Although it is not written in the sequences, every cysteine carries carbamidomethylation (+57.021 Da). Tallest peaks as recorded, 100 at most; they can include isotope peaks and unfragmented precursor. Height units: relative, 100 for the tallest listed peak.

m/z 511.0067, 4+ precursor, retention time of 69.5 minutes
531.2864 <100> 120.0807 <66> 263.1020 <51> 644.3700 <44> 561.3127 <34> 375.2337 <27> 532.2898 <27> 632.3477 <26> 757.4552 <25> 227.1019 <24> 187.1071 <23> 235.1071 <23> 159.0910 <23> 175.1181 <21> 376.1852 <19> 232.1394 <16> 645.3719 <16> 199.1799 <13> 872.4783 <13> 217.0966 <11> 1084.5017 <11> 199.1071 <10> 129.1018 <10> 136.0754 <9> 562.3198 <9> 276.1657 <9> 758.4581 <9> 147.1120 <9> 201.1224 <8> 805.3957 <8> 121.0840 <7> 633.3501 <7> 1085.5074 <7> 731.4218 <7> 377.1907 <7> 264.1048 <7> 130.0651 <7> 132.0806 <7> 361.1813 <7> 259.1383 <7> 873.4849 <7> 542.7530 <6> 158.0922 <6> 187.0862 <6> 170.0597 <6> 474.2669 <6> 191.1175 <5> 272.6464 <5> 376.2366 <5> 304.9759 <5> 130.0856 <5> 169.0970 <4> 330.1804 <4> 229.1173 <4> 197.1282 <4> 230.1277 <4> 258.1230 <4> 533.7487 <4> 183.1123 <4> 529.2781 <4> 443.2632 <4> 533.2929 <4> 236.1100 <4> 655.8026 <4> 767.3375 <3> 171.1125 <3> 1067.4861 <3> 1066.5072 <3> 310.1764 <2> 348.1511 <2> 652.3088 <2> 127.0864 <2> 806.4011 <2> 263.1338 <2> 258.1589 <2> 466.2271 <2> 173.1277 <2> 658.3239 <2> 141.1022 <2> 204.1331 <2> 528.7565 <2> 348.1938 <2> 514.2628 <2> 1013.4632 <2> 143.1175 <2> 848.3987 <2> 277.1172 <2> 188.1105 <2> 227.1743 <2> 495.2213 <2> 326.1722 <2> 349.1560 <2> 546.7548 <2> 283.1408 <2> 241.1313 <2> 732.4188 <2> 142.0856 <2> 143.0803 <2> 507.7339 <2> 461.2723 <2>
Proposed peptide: EKNHIEDFAPEVAWVTR
Estimated confidence: 99%
Source protein: Bifunctional glutamate/proline--tRNA ligase (Eprs1, Q8CGC7); Position in protein: 1090-1106; Organism: Mus musculus; Stretches of unproven order: E1-E6, D7-F8, P10-E11
Peak assignments: 120.08 imm F, 121.08 imm F 13C, 158.09 y1-NH3, 159.09 imm W, 175.12 y1, 259.14 y2-NH3, 272.65 y4-NH3++, 276.17 y2, 326.17 internal PEV, 375.23 y3, 376.19 b6++, 376.24 y3 13C, 495.22 internal HIED, 533.75 b9-H2O++, 542.75 b9++, 561.31 y4, 562.32 y4 13C, 632.35 y5, 633.35 y5 13C, 655.80 b11++, 731.42 y6, 732.42 y6 13C, 1013.46 b8, 1084.50 b9, 1085.51 b9 13C

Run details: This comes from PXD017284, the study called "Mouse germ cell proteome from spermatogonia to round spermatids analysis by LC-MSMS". Material from Mus musculus was analysed. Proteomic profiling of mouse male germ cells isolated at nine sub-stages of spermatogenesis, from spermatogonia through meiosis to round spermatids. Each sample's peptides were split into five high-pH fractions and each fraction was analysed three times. Sample conditions: material: male germ cells; fraction: fraction 2. Proteins were digested with trypsin. Fragmentation: HCD; instrument: Q Exactive HF.